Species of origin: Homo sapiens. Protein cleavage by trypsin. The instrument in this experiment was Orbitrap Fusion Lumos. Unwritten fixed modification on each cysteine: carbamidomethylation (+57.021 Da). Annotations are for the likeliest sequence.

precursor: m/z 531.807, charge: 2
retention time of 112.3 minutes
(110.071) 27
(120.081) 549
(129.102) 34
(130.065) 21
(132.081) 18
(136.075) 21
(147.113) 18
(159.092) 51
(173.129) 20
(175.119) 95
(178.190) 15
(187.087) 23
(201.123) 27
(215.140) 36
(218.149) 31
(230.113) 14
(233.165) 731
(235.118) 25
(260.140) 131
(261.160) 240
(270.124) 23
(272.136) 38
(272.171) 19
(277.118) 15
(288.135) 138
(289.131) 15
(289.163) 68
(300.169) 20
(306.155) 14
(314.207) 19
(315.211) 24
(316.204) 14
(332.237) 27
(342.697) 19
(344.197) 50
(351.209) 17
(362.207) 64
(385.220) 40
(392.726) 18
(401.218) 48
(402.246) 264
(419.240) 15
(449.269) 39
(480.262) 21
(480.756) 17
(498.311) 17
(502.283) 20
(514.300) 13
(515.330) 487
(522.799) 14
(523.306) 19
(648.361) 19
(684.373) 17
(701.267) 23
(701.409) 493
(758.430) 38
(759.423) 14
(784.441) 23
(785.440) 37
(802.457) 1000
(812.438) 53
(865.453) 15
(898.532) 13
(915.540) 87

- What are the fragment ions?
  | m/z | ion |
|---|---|
| 120.081 | immonium F |
| 159.092 | immonium W |
| 175.119 | y1 |
| 215.140 | LT internal |
| 233.165 | a2 |
| 260.140 | TW-CO internal |
| 261.160 | b2 |
| 270.124 | TW-H2O internal |
| 272.136 | y2-NH3 |
| 288.135 | TW internal |
| 289.163 | y2 |
| 300.169 | WI internal |
| 342.697 | y5-NH3++ |
| 344.197 | b3-H2O |
| 351.209 | y5++ |
| 362.207 | b3 |
| 385.220 | y3-NH3 |
| 392.726 | y6-H2O++ |
| 401.218 | LTW internal |
| 402.246 | y3 |
| 449.269 | y7-H2O++ |
| 514.300 | LTWI internal |
| 515.330 | y4 |
| 522.799 | p-H2O++ |
| 701.409 | y5 |
| 784.441 | y6-H2O |
| 802.457 | y6 |
| 915.540 | y7 |

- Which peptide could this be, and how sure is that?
  FLTWILNR, 99%

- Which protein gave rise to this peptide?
  Asparagine--tRNA ligase, cytoplasmic (NARS1, O43776), residues 523 to 530.

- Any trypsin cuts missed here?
  No missed sites.

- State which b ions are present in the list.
  b2 and b3.